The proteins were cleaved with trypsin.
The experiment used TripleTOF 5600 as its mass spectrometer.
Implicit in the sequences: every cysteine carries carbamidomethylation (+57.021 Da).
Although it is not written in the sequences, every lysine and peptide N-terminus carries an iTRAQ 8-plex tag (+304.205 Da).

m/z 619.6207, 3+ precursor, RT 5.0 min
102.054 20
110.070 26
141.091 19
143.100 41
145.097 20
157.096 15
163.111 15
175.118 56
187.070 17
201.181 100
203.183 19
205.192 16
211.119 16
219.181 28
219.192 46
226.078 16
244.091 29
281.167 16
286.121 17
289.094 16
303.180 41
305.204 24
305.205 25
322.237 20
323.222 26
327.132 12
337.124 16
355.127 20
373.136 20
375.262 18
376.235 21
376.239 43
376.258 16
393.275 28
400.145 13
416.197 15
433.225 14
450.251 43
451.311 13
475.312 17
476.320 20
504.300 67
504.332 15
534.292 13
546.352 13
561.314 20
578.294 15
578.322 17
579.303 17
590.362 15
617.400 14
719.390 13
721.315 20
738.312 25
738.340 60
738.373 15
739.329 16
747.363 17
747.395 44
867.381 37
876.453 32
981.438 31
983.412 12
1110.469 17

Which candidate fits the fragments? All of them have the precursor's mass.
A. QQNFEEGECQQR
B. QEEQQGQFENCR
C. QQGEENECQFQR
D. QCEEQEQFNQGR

Answer C: QQGEENECQFQR.

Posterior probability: 0.99
Peak assignments: y1 = 175.118, y2 = 303.180, y3 = 450.251, y4 = 578.294, y5 = 738.340, y6 = 867.381, y7 = 981.438, y8 = 1110.469, b4 = 747.395, b5 = 876.453, y3-NH3 = 433.225, y5-NH3 = 721.315, a3 = 590.362, internal EEN-H2O = 355.127, internal EEN = 373.136